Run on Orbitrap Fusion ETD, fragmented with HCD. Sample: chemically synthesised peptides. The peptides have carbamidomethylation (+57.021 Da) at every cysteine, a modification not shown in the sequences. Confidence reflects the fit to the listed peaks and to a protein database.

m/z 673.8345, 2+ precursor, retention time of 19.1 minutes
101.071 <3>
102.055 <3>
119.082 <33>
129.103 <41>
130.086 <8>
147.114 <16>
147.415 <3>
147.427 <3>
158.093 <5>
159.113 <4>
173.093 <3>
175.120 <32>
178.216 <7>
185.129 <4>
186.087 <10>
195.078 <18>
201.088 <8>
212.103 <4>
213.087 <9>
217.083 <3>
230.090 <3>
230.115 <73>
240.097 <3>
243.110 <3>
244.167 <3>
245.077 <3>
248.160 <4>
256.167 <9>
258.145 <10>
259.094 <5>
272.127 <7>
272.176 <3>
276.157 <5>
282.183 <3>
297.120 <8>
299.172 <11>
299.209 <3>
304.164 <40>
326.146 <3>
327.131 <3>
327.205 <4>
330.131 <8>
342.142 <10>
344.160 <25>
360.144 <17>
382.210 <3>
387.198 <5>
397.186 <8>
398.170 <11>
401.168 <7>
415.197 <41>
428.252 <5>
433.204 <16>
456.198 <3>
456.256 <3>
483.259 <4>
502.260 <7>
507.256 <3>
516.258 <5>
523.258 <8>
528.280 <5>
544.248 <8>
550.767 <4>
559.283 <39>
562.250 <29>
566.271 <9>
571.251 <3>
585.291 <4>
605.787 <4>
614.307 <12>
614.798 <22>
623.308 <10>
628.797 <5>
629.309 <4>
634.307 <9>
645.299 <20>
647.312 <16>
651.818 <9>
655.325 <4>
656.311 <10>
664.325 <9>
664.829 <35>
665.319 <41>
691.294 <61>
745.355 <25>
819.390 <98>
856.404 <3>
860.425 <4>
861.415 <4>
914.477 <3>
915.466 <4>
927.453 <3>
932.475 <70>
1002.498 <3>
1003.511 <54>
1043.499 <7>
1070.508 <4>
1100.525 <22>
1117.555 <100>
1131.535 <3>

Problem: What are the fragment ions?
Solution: 175.120 is y1+; 304.164 is y2+; 433.204 is y3+; 562.250 is y4+; 691.294 is y5+; 819.390 is y6+; 932.475 is y7+; 1003.511 is y8+; 502.260 is y8++; 1117.555 is y9+; 559.283 is y9++; 623.308 is y10++; 230.115 is b2+; 344.160 is b3+; 415.197 is b4+; 528.280 is b5+; 1043.499 is b9+; 158.093 is y1-NH3+; 1100.525 is y9-NH3+; 550.767 is y9-NH3++; 614.307 is y10-H2O++; 614.798 is y10-NH3++; 212.103 is b2-H2O+; 213.087 is b2-NH3+; 326.146 is b3-H2O+; 327.131 is b3-NH3+; 397.186 is b4-H2O+; 398.170 is b4-NH3+; 387.198 is a4+; 664.829 is parent-H2O++; 665.319 is parent-NH3++; 185.129 is internal AL; 186.087 is internal NA; 243.110 is internal QN; 258.145 is internal KE; 259.094 is internal EE; 299.172 is internal NAL; 101.071 is imm(Q); 102.055 is imm(E)

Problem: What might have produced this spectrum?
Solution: TQNALKEEEER
Probability correct: 0.99